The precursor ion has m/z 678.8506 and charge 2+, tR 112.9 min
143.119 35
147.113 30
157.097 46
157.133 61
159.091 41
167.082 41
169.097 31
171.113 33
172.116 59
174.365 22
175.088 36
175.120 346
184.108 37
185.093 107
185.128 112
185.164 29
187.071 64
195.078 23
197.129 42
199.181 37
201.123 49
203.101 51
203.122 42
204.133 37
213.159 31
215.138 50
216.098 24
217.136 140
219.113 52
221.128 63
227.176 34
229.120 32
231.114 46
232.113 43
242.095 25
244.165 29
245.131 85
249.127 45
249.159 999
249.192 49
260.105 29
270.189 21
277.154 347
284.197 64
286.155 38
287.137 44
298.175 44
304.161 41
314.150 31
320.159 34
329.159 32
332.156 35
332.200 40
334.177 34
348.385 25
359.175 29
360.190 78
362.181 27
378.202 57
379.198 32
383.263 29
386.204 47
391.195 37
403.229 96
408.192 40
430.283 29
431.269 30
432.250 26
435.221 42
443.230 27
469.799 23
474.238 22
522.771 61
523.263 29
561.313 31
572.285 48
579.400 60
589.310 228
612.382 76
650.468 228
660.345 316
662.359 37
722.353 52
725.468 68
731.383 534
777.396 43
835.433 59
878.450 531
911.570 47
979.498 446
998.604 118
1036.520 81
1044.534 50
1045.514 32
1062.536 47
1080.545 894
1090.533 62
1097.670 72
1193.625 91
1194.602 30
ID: YLTTFAAWVER, probability 99%
Modifications: none | Elemental formula: C65H93N15O17 | Protein match: NADPH-dependent FMN reductase (Rmet_2021, Q1LLS6) | Protein positions: 172-182 | Species: Cupriavidus metallidurans
Ion assignments: 159.091: imm. W | 175.120: y1 | 185.093: internal TT-H2O | 197.129: internal LT-H2O | 201.123: internal VE-CO | 203.101: internal TT | 215.138: internal LT | 219.113: internal FA | 229.120: internal VE | 249.159: a2 | 277.154: b2 | 286.155: internal WV | 287.137: y2-NH3 | 304.161: y2 | 320.159: internal TFA | 329.159: internal AAW | 360.190: b3-H2O | 378.202: b3 | 386.204: y3-NH3 | 391.195: internal TFAA | 403.229: y3 | 572.285: y4-NH3 | 589.310: y4 | 660.345: y5 | 731.383: y6 | 878.450: y7 | 979.498: y8 | 1062.536: y9-H2O | 1080.545: y9 | 1193.625: y10

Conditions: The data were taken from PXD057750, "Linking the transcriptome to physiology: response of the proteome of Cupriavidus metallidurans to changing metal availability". The sample under study is from Cupriavidus metallidurans CH34. Recorded for this sample: medium: Tris-buffered mineral salt medium with sodium gluconate. The enzyme used for digestion was trypsin. Tandem mass spectra were obtained on Orbitrap Exploris 480 by means of HCD fragmentation.